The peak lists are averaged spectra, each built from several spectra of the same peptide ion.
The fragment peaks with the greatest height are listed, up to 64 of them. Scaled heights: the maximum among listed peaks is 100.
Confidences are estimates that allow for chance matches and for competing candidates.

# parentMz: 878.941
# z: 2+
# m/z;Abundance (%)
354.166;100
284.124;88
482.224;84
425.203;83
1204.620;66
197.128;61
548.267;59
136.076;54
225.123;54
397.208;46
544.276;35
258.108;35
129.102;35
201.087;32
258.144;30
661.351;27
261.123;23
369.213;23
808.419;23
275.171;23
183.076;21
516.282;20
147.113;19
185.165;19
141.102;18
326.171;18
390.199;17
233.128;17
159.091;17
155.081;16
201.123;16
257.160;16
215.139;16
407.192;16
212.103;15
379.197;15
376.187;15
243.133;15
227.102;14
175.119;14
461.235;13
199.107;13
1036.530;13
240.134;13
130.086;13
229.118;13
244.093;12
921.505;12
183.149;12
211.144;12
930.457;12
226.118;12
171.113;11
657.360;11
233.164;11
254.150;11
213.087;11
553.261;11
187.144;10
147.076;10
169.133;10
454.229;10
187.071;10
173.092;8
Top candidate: Q[-17.0265]IEAGAPADLFISADQK (confidence 99%)
PTMs: cyclisation to pyroglutamate on Q1
Calculated mass: 1755.8679 Da
Organism: Escherichia coli
Stretches of unproven order: Q1-I2, P7-A8
Assigned peaks:
y1-H2O: 129.10
y1-NH3: 130.09
y1: 147.11
internal-EA-CO: 173.09
internal-EA-H2O: 183.08
internal-AD: 187.07
a2: 197.13
internal-EA: 201.09
internal-IS: 201.12
internal-IE-CO: 215.14
b2: 225.12
internal-GAP: 226.12
internal-DL: 229.12
internal-APA: 240.13
internal-IE: 243.13
internal-DQ: 244.09
y2-H2O: 257.16
internal-EAG: 258.11
y2-NH3: 258.14
y2: 275.17
internal-PAD: 284.12
a3: 326.17
b3: 354.17
internal-DLF: 376.19
y3: 390.20
a4: 397.21
b4-H2O: 407.19
b4: 425.20
a5: 454.23
y4: 461.24
b5: 482.22
internal-PADLF: 544.28
y5: 548.27
b6: 553.26
internal-PADLFI: 657.36
y6: 661.35
y7: 808.42
y8: 921.51
y9: 1036.53
y11: 1204.62

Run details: The sample comes from Escherichia coli. Peptides were fragmented with HCD.